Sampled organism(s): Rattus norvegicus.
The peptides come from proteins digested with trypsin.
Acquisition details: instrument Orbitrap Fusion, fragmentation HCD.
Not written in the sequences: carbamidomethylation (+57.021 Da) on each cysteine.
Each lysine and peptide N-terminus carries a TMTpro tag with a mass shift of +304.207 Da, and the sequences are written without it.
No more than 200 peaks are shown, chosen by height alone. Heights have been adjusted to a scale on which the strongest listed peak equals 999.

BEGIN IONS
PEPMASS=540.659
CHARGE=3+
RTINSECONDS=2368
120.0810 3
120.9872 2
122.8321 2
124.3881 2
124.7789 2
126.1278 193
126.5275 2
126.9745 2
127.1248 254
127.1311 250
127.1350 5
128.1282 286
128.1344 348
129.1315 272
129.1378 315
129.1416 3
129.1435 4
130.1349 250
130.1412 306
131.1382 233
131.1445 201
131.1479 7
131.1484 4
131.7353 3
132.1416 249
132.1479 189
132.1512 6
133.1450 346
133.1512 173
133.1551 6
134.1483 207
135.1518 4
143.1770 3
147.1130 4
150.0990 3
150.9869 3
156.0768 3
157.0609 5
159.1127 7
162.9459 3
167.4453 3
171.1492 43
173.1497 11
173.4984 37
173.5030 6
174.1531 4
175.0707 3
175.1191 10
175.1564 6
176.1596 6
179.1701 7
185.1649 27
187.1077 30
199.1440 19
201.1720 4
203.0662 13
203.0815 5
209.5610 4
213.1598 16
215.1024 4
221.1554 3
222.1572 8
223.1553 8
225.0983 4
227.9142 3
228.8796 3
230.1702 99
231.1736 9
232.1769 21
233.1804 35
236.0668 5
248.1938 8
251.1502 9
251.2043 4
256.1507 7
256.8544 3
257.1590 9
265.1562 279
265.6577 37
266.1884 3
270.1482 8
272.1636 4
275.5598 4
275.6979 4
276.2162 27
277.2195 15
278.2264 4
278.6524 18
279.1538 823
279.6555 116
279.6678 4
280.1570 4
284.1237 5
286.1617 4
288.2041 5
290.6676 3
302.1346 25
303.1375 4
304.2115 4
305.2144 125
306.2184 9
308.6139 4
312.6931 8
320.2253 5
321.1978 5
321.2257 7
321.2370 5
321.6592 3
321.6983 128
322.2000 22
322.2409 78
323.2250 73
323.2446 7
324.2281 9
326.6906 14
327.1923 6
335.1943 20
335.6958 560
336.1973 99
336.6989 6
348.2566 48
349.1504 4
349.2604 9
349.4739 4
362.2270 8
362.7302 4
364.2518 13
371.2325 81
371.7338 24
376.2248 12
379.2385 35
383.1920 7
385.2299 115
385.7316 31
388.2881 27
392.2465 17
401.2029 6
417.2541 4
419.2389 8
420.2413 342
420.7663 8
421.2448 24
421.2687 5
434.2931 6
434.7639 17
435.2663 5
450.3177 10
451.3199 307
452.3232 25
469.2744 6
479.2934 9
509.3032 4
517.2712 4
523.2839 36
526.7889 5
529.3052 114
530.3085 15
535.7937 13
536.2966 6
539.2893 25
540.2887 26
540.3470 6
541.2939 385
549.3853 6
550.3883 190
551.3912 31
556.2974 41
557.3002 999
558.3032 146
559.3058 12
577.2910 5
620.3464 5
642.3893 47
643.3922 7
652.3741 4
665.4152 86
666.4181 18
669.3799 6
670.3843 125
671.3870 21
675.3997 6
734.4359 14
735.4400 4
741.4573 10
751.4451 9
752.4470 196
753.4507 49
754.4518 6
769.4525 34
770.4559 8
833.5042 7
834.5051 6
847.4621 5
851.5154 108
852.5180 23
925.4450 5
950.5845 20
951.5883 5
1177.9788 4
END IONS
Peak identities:
ion	m/z
tag reporter	126.1278
tag reporter	127.1248
tag reporter	127.1311
tag reporter	127.1350
tag reporter	128.1282
tag reporter	128.1344
tag reporter	129.1315
tag reporter	129.1378
tag reporter	129.1416
tag reporter	129.1435
tag reporter	130.1349
tag reporter	130.1412
tag reporter	131.1382
tag reporter	131.1445
tag reporter	131.1479
tag reporter	131.1484
tag reporter	132.1416
tag reporter	132.1479
tag reporter	132.1512
tag reporter	133.1450
tag reporter	133.1512
tag reporter	133.1551
tag reporter	134.1483
tag reporter	135.1518
internal-VS-CO	159.1127
internal-VV-CO	171.1492
internal-SD-CO	175.0707
internal-LV-CO	185.1649
internal-VS	187.1077
internal-VV	199.1440
internal-SD	203.0662
internal-LV	213.1598
internal-DV	215.1024
internal-HL-CO	223.1553
internal-HL	251.1502
b2-H2O++	270.1482
y2++	275.6979
b2++	279.1538
b2++ iso1	279.6555
b2++ iso2	280.1570
internal-VSD-H2O	284.1237
internal-VSD	302.1346
internal-VSD iso1	303.1375
whole tag	305.2144
whole tag iso1	306.2184
b3-H2O++	326.6906
b3-H2O++ iso1	327.1923
b3++	335.6958
b3++ iso1	336.1973
b3++ iso2	336.6989
b4-H2O++	376.2248
b4++	385.2299
b4++ iso1	385.7316
a1	392.2465
internal-VVSD	401.2029
y5-H2O++	417.2541
b1	420.2413
b1 iso1	421.2448
y1-NH3	434.2931
b5++	434.7639
b5++ iso1	435.2663
y1	451.3199
y1 iso1	452.3232
b6-H2O++	469.2744
b7-H2O++	526.7889
a2	529.3052
a2 iso1	530.3085
b7++	535.7937
b7++ iso1	536.2966
y2	550.3883
y2 iso1	551.3912
b2	557.3002
b2 iso1	558.3032
b2 iso2	559.3058
a3	642.3893
a3 iso1	643.3922
b3-H2O	652.3741
y3	665.4152
y3 iso1	666.4181
b3	670.3843
b3 iso1	671.3870
y4-H2O	734.4359
y4-H2O iso1	735.4400
a4	741.4573
b4-H2O	751.4451
y4	752.4470
y4 iso1	753.4507
y4 iso2	754.4518
b4	769.4525
b4 iso1	770.4559
y5-H2O	833.5042
y5-H2O iso1	834.5051
y5	851.5154
y5 iso1	852.5180
y6	950.5845
y6 iso1	951.5883
Candidates:
#1 DHLVVSDVK 99%
Modifications: only the fixed ones
Elemental formula: C60[13C]14H124N14[15N]4O21
Calculated monoisotopic mass: 1618.9540 Da
Matched intensity: 82%
Bond coverage: 8 of 8
Precursor neutral mass: 1618.955 Da